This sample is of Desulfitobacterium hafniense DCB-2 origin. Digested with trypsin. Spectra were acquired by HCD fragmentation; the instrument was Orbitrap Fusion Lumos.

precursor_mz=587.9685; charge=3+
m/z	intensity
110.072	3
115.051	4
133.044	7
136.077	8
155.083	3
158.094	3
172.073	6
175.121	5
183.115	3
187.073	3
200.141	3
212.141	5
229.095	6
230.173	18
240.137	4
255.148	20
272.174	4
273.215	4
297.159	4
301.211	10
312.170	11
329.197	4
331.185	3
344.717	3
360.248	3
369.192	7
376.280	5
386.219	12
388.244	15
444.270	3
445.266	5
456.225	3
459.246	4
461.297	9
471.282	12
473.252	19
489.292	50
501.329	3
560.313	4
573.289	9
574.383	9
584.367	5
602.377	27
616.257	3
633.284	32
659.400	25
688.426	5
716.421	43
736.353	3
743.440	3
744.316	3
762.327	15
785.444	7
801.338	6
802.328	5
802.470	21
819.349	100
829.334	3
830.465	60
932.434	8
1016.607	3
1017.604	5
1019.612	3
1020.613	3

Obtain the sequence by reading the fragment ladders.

Precursor record: m/z 587.9685 | charge 3+ | neutral mass 1760.884 Da.

We read the y series from the C-terminus, starting from water plus a proton (19.018):
y1 175.121: +156.103 = R
y2 272.174: +97.053 = P
y3 329.197: +57.023 = G
y4 386.219: +57.022 = G
y5 473.252: +87.033 = S
y6 633.284: +160.032 = C(+57.02)
y7 762.327: +129.043 = E
y8 819.349: +57.022 = G
y9 932.434: +113.085 = L/I
Beyond the last y ion, up to the whole peptide (MH+): 829.46 = an unread stretch

b ladder, read from the N-terminal end, beginning with a proton (1.007):
b1 301.211: +300.204 = A with the terminal +229.16
b2 388.244: +87.033 = S
b3 489.292: +101.048 = T
b4 602.377: +113.085 = L/I
b5 659.400: +57.023 = G
b6 716.421: +57.021 = G
b7 830.465: +114.044 = N

Sequence matched: (+229.16)-ASTLGGNIGEC(+57.02)SGGPR (theoretical mass 1760.868 Da). Telling L from I takes more than these masses.

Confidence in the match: very strong
Marked peaks: internal-GG = 115.051, imm C(cam) = 133.044, internal-GP = 155.083, y1-NH3 = 158.094, internal-GN = 172.073, y1 = 175.121, internal-GE = 187.073, internal-GGN = 229.095, tag ion = 230.173, y2-NH3 = 255.148, y2 = 272.174, a1 = 273.215, b1 = 301.211, y3-NH3 = 312.170, y3 = 329.197, a2 = 360.248, y4-NH3 = 369.192, y4 = 386.219, b2 = 388.244, y5-NH3 = 456.225, a3 = 461.297, b3-H2O = 471.282, y5 = 473.252, b3 = 489.292, a4 = 574.383, b4-H2O = 584.367, b4 = 602.377, y6-NH3 = 616.257, y6 = 633.284, b5 = 659.400, a6 = 688.426, b6 = 716.421, y7-H2O = 744.316, y7 = 762.327, y8-H2O = 801.338, y8-NH3 = 802.328, a7 = 802.470, y8 = 819.349, b7 = 830.465, y9 = 932.434